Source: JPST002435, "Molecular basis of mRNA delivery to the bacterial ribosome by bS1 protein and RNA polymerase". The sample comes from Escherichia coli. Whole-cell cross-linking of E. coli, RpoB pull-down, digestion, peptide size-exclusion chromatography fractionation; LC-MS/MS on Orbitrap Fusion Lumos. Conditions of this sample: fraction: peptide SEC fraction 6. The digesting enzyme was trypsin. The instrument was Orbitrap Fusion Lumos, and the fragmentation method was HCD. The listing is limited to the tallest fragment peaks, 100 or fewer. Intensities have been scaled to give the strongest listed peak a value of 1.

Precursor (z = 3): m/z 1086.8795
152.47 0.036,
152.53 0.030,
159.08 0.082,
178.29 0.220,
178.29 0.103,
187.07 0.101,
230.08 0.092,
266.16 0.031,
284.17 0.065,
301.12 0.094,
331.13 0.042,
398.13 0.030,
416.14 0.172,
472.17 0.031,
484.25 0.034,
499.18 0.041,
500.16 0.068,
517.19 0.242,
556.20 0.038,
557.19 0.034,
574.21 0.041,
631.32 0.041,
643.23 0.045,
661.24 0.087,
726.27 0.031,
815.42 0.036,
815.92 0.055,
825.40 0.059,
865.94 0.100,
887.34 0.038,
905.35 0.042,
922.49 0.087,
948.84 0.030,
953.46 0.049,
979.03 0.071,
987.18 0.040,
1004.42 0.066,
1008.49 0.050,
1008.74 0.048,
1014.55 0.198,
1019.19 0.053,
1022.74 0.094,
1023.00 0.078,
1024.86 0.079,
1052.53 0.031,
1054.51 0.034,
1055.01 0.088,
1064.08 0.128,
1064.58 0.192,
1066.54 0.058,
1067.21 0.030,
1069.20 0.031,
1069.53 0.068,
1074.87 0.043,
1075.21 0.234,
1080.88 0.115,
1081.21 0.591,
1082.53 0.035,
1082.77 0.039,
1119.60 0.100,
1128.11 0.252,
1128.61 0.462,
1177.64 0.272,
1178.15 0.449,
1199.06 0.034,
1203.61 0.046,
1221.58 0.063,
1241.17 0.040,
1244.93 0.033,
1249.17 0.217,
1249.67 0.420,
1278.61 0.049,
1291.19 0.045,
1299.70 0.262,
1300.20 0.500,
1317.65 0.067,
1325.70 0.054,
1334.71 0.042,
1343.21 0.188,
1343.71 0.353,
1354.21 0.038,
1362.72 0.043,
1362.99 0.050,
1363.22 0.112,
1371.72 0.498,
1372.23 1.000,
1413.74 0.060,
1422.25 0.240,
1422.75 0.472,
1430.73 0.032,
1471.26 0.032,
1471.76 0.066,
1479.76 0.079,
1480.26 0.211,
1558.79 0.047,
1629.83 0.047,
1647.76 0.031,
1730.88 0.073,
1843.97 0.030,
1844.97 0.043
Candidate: DANDTGSTE(+14.02)VQVALLTAQINHLQGHFAEHK
Confidence: 90%
PTMs: methylation on E9 | Calculated monoisotopic mass: 3257.6065 Da | Share of listed intensity explained: 84% | Bonds covered: 25 of 29 | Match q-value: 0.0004 | Protein match: Small ribosomal subunit protein uS15 (rpsO, Q8X9M2) | Protein's organism: Escherichia coli
Annotation:
* 159.08 = a2
* 187.07 = b2
* 230.08 = int ND
* 266.16 = y2-H2O
* 284.17 = y2
* 301.12 = b3
* 331.13 = int NDT
* 398.13 = b4-H2O
* 416.14 = b4
* 484.25 = y4
* 499.18 = b5-H2O
* 500.16 = b5-NH3
* 517.19 = b5
* 556.20 = b6-H2O
* 557.19 = b6-NH3
* 574.21 = b6
* 631.32 = y5
* 643.23 = b7-H2O
* 661.24 = b7
* 815.42 = y14++
* 815.92 = y14++ isotope
* 825.40 = y7
* 865.94 = y15++
* 887.34 = b9-H2O
* 905.35 = b9
* 922.49 = y16++
* 953.46 = y8
* 979.03 = y17++
* 1004.42 = b10
* 1014.55 = y18++
* 1024.86 = y28+++
* 1064.08 = y19++
* 1064.58 = y19++ isotope
* 1066.54 = y9
* 1080.88 = parent-H2O+++
* 1081.21 = parent-NH3+++
* 1119.60 = y20-NH3++
* 1128.11 = y20++
* 1128.61 = y20++ isotope
* 1177.64 = y21++
* 1178.15 = y21++ isotope
* 1203.61 = y10
* 1249.17 = y22++
* 1249.67 = y22++ isotope
* 1291.19 = y23-NH3++
* 1299.70 = y23++
* 1300.20 = y23++ isotope
* 1317.65 = y11
* 1334.71 = y24-NH3++
* 1343.21 = y24++
* 1343.71 = y24++ isotope
* 1362.72 = y25-H2O++
* 1363.22 = y25-NH3++
* 1371.72 = y25++
* 1372.23 = y25++ isotope
* 1413.74 = y26-NH3++
* 1422.25 = y26++
* 1422.75 = y26++ isotope
* 1430.73 = y12
* 1471.26 = y27-NH3++
* 1471.76 = y27-NH3++ isotope
* 1479.76 = y27++
* 1480.26 = y27++ isotope
* 1558.79 = y13
* 1730.88 = y15
* 1843.97 = y16
* 1844.97 = y16 isotope